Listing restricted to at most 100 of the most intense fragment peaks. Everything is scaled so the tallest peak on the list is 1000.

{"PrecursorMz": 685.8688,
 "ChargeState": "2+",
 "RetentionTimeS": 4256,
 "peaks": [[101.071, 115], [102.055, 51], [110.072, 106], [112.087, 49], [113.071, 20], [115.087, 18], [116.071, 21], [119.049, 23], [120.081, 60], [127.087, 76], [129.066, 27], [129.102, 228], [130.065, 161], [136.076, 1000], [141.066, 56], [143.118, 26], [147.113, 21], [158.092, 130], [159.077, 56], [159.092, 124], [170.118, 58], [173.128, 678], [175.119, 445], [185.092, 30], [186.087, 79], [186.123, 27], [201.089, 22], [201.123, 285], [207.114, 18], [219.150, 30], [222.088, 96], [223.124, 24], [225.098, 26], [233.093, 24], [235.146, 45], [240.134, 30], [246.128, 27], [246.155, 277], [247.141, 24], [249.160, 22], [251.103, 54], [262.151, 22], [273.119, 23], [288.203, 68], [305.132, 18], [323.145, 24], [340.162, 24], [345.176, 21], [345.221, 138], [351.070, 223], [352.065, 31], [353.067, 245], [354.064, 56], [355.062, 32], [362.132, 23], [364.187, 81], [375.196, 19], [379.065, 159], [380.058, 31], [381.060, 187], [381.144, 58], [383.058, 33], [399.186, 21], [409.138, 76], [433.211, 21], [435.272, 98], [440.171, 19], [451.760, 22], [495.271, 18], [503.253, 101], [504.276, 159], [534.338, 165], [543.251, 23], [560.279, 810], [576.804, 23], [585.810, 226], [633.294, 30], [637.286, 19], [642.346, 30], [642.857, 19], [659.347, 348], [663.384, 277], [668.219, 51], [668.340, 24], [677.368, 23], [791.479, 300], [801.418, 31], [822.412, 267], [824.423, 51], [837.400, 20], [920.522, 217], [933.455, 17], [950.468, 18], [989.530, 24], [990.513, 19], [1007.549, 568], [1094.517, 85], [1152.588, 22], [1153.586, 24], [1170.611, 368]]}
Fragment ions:
102.055 → E immonium
112.087 → R-NH3 immonium
120.081 → F immonium
136.076 → Y immonium
158.092 → y(1)-NH3
173.128 → a(2)
175.119 → y(1)
201.123 → b(2)
233.093 → int. YS-H2O
251.103 → int. YS
288.203 → y(2)
345.176 → int. SEK
364.187 → b(3)
433.211 → b(4)-H2O
435.272 → y(3)
451.760 → y(7)-H2O 2+
495.271 → y(8)-H2O 2+
504.276 → y(8) 2+
534.338 → y(4)
576.804 → y(9)-H2O 2+
585.810 → y(9) 2+
642.346 → y(10) 2+
663.384 → y(5)
791.479 → y(6)
837.400 → b(7)
920.522 → y(7)
989.530 → y(8)-H2O
990.513 → y(8)-NH3
1007.549 → y(8)
1153.586 → y(9)-NH3
1170.611 → y(9)
Sequence: SLYSEKEVFIR (0.99)
Formula: C63H99N15O19
Monoisotopic mass: 1369.7242 Da
Residues whose order the peaks leave open: none

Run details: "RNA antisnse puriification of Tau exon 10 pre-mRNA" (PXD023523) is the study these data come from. Biological source: Homo sapiens. The sample: strain: SH-SY5Y; material: cells; genotype: stably expressing Tau minigene; treatment: Tau minigene pre-mRNA probe pull-down; extract: RNA antisense purification after UV crosslinking. Digestion: trypsin. Recorded with HCD fragmentation (instrument: Q Exactive HF).